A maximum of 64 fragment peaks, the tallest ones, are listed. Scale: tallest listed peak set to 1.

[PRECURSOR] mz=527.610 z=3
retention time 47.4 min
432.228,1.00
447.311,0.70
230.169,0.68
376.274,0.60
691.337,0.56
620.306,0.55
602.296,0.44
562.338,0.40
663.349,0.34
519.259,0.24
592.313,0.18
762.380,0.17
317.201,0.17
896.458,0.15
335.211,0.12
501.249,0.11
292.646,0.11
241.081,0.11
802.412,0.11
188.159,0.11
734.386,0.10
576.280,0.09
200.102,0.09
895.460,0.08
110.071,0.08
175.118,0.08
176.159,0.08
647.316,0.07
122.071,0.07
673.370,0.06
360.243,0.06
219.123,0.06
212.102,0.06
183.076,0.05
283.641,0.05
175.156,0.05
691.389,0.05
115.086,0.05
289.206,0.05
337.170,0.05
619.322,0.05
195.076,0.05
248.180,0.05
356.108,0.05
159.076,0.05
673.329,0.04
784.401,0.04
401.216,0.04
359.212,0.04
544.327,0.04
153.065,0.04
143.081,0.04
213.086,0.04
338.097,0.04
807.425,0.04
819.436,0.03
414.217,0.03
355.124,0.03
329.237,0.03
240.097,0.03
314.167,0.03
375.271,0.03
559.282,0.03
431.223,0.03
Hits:
1. [TMT6plex]-SN[Deamidated]STAAQEDAK[TMT6plex], near certain, 99%
PTMs: a TMT 6/10/11-plex tag on the N-terminus, deamidation on N2 and a TMT 6/10/11-plex tag on K11; Elemental formula: C59[13C]8H111N15[15N]2O26; Monoisotopic mass: 1579.8095 Da; Cleavages seen: 9 of 10; Order not fixed by the main ion series: Q7-E8
Assignments:
int(AA-CO) 115.086
int(AA) 143.081
int(AQ) 200.102
cleaved tag 230.169
a1 289.206
b1 317.201
y1 376.274
y5-H2O²⁺ 401.216
b2-H2O 414.217
b2 432.228
y2 447.311
b3-H2O 501.249
b3 519.259
y3-H2O 544.327
y3 562.338
a4 592.313
b4-H2O 602.296
b4 620.306
a5 663.349
b5-H2O 673.329
y4-H2O 673.370
b5 691.337
a6 734.386
b6 762.380
y5-NH3 802.412
y5 819.436

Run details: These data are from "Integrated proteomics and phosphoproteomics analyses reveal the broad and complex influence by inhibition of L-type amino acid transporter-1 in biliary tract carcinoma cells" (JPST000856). The sample material stems from Homo sapiens. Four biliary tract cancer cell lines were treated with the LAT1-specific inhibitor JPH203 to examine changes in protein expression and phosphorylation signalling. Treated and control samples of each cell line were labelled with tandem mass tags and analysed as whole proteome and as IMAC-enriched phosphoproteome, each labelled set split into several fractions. The sample: strain: KKU-213; material: biliary tract cancer cells; extract: whole proteome. Protease used: trypsin. Acquisition instrument: Q Exactive.